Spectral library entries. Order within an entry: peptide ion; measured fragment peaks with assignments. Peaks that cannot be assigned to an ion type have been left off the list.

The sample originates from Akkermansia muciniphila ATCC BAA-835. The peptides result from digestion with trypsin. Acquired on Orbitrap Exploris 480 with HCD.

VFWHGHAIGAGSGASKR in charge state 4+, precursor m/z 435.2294
{110.0713, 14%} immonium H;{120.0806, 38%} immonium F;{158.0935, 5%} y1-NH3;{159.0914, 10%} immonium W;{175.1187, 100%} y1;{219.1494, 13%} a2
{259.6564, 7%} y5 2+;{331.6819, 13%} y7 2+;{367.1995, 7%} y8 2+;{390.2484, 8%} y3;{395.7130, 14%} y9 2+;{497.9214, 9%} y15 3+
{518.3019, 14%} y5;{547.2895, 6%} y12-H2O 2+;{556.3059, 6%} y12 2+;{567.2927, 7%} b11 2+;{605.3362, 7%} y6;{644.3315, 6%} y14-H2O 2+
{653.3408, 12%} y14 2+;{662.3584, 18%} y7;{733.3901, 6%} y8;{790.4186, 29%} y9;{903.5009, 6%} y10;{974.5214, 6%} y11
Conf.: very high, 99%

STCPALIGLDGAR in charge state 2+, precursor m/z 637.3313
{161.0921, 7%} a2;{171.0762, 24%} b2-H2O;{175.1187, 9%} y1;{189.0874, 5%} b2;{272.1048, 11%} CPA internal;{274.0851, 17%} b3-H2O
{282.1810, 22%} PAL internal;{303.1772, 23%} y3;{385.1913, 11%} CPAL internal;{395.2650, 7%} PALI internal;{418.2040, 7%} y4;{460.1822, 4%} b5
{491.7875, 31%} y10 2+;{531.2902, 9%} y5;{555.2591, 7%} b6-H2O;{573.2711, 5%} b6;{588.3098, 100%} y6;{701.3938, 73%} y7
{814.4802, 40%} y8;{885.5188, 27%} y9;{982.5668, 57%} y10;{1085.5745, 23%} y11
Conf.: very high, 99%

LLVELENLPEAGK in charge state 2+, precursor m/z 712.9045
{129.1019, 17%} y1-H2O;{130.0863, 4%} y1-NH3;{147.1123, 12%} y1;{183.1490, 20%} LP-CO internal;{185.1650, 6%} LV-CO internal;{199.1803, 61%} a2
{201.1234, 13%} VE-CO internal;{204.1336, 10%} y2;{211.1443, 13%} LP internal;{213.1590, 7%} LV internal;{227.1025, 5%} PE internal;{227.1752, 81%} b2
{229.1179, 23%} VE internal;{275.1712, 13%} y3;{298.1389, 6%} PEA internal;{326.2437, 11%} b3;{342.2040, 18%} LVE internal;{357.1743, 6%} LEN internal
{404.2131, 4%} y4;{427.2926, 5%} a4;{455.2867, 19%} b4;{483.2577, 6%} y5-H2O;{501.2656, 100%} y5;{614.3520, 17%} y6
{728.3935, 28%} y7;{839.4249, 8%} y8-H2O;{857.4353, 46%} y8;{924.5372, 5%} b8;{970.5204, 52%} y9;{1081.5492, 10%} y10-H2O
{1099.5603, 60%} y10;{1198.6326, 44%} y11
Conf.: very high, 99%

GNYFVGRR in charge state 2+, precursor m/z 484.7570
{112.0867, 14%} immonium R-NH3;{120.0807, 9%} immonium F;{136.0755, 57%} immonium Y;{144.0769, 4%} a2;{155.0447, 20%} b2-NH3;{172.0714, 100%} b2
{175.1187, 54%} y1;{307.1394, 6%} a3;{309.1796, 4%} y5-NH3 2+;{317.6942, 18%} y5 2+;{331.2143, 4%} y2;{335.1349, 32%} b3
{371.2162, 28%} y3-NH3;{388.2361, 22%} y3;{399.2234, 32%} y6 2+;{447.7334, 7%} y7-NH3 2+;{454.2090, 6%} a4;{456.2471, 8%} y7 2+
{465.1753, 5%} b4-NH3;{470.2832, 57%} y4-NH3;{475.7528, 15%} parent-H2O 2+;{476.2443, 30%} parent-NH3 2+;{482.2028, 4%} b4;{487.3095, 25%} y4
{581.2760, 4%} b5;{617.3514, 49%} y5-NH3;{634.3758, 26%} y5;{780.4143, 25%} y6-NH3;{794.3931, 17%} b7;{797.4368, 9%} y6
Conf.: very high, 99%

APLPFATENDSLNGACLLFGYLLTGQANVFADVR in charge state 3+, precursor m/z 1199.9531
{120.0810, 7%} immonium F;{136.0764, 9%} immonium Y;{175.1195, 14%} y1;{199.1798, 4%} LL-CO internal;{227.1767, 5%} LL internal;{274.1870, 51%} y2
{282.1815, 11%} b3;{318.1820, 6%} LFG internal;{330.1881, 4%} CLL internal;{334.1785, 5%} GYL internal;{346.1188, 4%} NGAC internal;{368.1620, 8%} FGY internal
{389.2137, 16%} y3;{460.2540, 19%} y4;{481.2431, 4%} LFGY internal;{526.2971, 8%} b5;{597.3405, 11%} b6;{607.3214, 40%} y5
{680.3723, 5%} b7-H2O;{698.3884, 8%} b7;{706.3898, 7%} y6;{820.4315, 32%} y7;{827.4188, 6%} b8;{891.4700, 33%} y8
{941.4774, 6%} b9;{1002.4943, 4%} y9-NH3;{1019.5291, 26%} y9;{1056.5065, 7%} b10;{1059.5195, 5%} y10-NH3;{1076.5482, 100%} y10
{1114.5889, 5%} y21 2+;{1143.5499, 8%} b11;{1160.5844, 6%} y11-NH3;{1177.5970, 70%} y11;{1194.2781, 4%} parent-NH3 3+;{1238.6093, 8%} b12-H2O
{1256.6151, 16%} b12;{1273.6622, 5%} y12-NH3;{1290.6794, 45%} y12;{1370.6675, 10%} b13;{1403.7499, 17%} y13;{1498.7363, 7%} b15
{1566.8220, 7%} y14;{1567.8157, 9%} y14 iso1;{1601.7386, 9%} b16;{1623.8549, 13%} y15;{1714.8239, 6%} b17;{1715.8193, 9%} b17 iso1
{1770.9369, 5%} y16
Conf.: high, 85%

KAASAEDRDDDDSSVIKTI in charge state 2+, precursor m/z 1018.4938
{230.1494, 4%} KT internal;{233.1495, 7%} y2;{242.1861, 30%} IK internal;{271.1780, 3%} b3;{343.2340, 11%} y3-H2O;{344.2205, 3%} y3-NH3
{358.2077, 2%} b4;{361.2441, 71%} y3;{387.2224, 3%} SSVI internal;{429.2440, 2%} b5;{456.3152, 6%} y4-H2O;{474.3284, 22%} y4
{558.2871, 6%} b6;{573.3926, 3%} y5;{645.2634, 5%} b12 2+;{660.4364, 2%} y6;{673.3154, 15%} b7;{688.7833, 4%} b13 2+
{723.2912, 21%} b14-H2O 2+;{732.2968, 35%} b14 2+;{747.4604, 17%} y7;{772.8261, 48%} b15-H2O 2+;{781.8317, 100%} b15 2+;{829.3738, 11%} b16-H2O 2+
{829.8705, 13%} b16-NH3 2+;{838.3738, 97%} b16 2+;{862.4902, 11%} y8;{893.4083, 3%} b17-H2O 2+;{893.9095, 5%} b17-NH3 2+;{902.4228, 72%} b17 2+
{918.9304, 4%} y17 2+;{919.4324, 6%} y17 2+ iso1;{943.9390, 23%} b18-H2O 2+;{944.4410, 36%} b9;{952.9456, 82%} b18 2+;{977.5114, 7%} y9
{1009.4897, 49%} parent-H2O 2+;{1009.9872, 74%} parent-NH3 2+;{1059.4709, 14%} b10;{1092.5437, 4%} y10;{1174.4972, 24%} b11;{1289.5225, 31%} b12
{1363.6779, 7%} y12;{1376.5710, 4%} b13;{1445.5813, 4%} b14-H2O;{1463.5891, 6%} b14;{1478.6942, 3%} y13;{1534.6682, 10%} a15
{1544.6431, 4%} b15-H2O;{1562.6555, 31%} b15;{1647.7483, 7%} a16;{1657.7285, 2%} b16-H2O;{1675.7487, 32%} b16
Conf.: very high, 99%